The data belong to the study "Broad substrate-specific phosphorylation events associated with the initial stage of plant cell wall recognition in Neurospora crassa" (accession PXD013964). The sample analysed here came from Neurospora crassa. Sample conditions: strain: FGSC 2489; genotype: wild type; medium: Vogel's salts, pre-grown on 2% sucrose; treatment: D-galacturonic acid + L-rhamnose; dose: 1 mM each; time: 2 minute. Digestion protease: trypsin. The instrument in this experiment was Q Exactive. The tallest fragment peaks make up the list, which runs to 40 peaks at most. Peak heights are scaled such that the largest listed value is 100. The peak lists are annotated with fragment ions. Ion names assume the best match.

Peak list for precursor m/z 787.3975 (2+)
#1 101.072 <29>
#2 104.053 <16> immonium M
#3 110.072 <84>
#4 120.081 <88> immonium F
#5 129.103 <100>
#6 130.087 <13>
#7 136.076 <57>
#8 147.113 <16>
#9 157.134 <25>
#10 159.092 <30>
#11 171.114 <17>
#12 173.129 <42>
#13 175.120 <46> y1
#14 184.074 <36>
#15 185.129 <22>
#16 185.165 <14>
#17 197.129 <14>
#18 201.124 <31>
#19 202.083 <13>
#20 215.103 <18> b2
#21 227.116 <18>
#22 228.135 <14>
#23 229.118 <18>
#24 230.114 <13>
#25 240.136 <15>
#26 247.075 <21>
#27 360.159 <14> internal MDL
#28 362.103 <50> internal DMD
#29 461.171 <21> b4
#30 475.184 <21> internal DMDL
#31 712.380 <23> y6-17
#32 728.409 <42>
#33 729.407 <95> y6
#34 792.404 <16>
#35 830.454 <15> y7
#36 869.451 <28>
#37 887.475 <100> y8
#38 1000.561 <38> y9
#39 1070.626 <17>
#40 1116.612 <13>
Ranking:
* VDMDLIGTPPFNVR | 0.90
Modifications: none
Elemental formula: C70H112N18O21S
Theoretical neutral mass: 1572.7970 Da
Precursor mass error: -10.5 ppm
Matched intensity: 42%
Organism: Neurospora crassa
Measured neutral mass: 1572.780 Da
Residues whose order the peaks leave open: V1-D2, M3-D4, P9-V13